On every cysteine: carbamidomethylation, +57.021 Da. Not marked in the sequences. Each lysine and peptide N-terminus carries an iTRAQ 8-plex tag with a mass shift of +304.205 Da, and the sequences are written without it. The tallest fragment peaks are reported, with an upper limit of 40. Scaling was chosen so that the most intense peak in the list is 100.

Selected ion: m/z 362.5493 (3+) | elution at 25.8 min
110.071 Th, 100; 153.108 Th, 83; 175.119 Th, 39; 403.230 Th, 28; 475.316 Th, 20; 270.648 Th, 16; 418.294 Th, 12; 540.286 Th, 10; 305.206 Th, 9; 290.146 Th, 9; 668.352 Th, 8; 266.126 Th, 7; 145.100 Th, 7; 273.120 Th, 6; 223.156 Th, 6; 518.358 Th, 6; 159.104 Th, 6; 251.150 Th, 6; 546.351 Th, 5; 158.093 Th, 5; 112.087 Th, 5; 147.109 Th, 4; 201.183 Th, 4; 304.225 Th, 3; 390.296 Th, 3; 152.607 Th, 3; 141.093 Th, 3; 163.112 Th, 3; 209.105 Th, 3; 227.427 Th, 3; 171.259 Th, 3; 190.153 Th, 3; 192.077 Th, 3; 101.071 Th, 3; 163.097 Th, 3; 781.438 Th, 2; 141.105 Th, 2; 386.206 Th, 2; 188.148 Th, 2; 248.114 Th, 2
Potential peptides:
1. LGAHLDR (firm, 99%)
Modified residues: only the fixed ones
Elemental formula: C40[13C]7H80N15[15N]O13
Error: -3.2 ppm
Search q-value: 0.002
Precursor neutral mass: 1084.626 Da
Order not fixed by the main ion series: none
Peak assignments:
110.071 Th, 100 "imm H"; 153.108 Th, 83 "n/a"; 175.119 Th, 39 "y1"; 403.230 Th, 28 "y3"; 475.316 Th, 20 "b2"; 270.648 Th, 16 "y4²⁺"; 418.294 Th, 12 "b1"; 540.286 Th, 10 "y4"; 305.206 Th, 9 "n/a"; 290.146 Th, 9 "y2"; 668.352 Th, 8 "y6"; 266.126 Th, 7 "internal GAH"; 145.100 Th, 7 "n/a"; 273.120 Th, 6 "y2-NH3"; 223.156 Th, 6 "internal HL-CO"; 518.358 Th, 6 "a3"; 159.104 Th, 6 "n/a"; 251.150 Th, 6 "internal HL"; 546.351 Th, 5 "b3"; 158.093 Th, 5 "y1-NH3"; 112.087 Th, 5 "imm R-NH3"; 147.109 Th, 4 "n/a"; 201.183 Th, 4 "n/a"; 304.225 Th, 3 "n/a"; 390.296 Th, 3 "a1"; 152.607 Th, 3 "n/a"; 141.093 Th, 3 "n/a"; 163.112 Th, 3 "n/a"; 209.105 Th, 3 "internal AH"; 227.427 Th, 3 "n/a"; 171.259 Th, 3 "n/a"; 190.153 Th, 3 "n/a"; 192.077 Th, 3 "n/a"; 101.071 Th, 3 "n/a"; 163.097 Th, 3 "n/a"; 781.438 Th, 2 "n/a"; 141.105 Th, 2 "n/a"; 386.206 Th, 2 "y3-NH3"; 188.148 Th, 2 "n/a"; 248.114 Th, 2 "n/a"

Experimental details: Derived from Capra hircus. The sample: strain: Anhui white goat; material: ovary; itraq mix: prepubertal and pubertal ovaries. Peptides were generated by digestion with trypsin. Instrument used: Q Exactive HF.